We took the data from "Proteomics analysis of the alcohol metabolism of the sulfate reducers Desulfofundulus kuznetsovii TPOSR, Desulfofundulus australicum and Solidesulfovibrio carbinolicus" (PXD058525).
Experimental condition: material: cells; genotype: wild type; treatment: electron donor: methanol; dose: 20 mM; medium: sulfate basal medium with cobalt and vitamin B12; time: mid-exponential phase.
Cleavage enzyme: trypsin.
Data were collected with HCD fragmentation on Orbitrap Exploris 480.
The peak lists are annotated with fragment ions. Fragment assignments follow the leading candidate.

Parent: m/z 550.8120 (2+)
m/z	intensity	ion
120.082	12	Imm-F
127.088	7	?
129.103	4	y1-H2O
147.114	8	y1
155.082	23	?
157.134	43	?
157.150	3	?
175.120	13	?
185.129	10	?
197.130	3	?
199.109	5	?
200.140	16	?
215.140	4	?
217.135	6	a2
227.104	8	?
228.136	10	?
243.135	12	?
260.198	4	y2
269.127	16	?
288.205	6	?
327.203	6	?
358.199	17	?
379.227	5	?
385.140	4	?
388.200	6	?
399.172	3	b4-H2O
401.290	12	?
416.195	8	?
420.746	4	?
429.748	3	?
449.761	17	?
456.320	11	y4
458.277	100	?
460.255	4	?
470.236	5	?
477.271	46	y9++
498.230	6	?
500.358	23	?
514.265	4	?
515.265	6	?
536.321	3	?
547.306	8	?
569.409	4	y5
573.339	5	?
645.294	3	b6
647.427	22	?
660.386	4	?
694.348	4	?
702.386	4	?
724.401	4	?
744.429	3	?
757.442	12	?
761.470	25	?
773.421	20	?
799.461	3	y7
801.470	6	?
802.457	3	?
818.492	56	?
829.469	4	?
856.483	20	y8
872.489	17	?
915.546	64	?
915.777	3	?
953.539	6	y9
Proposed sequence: FPGDDIPVIK [fairly confident]
Modifications: none
Share of listed intensity explained: 16%
Bond coverage: 7 of 9
Protein: Elongation factor Tu (tuf, A0A4P6HN18)
Position in protein: 163-172
Observed mass: 1099.609 Da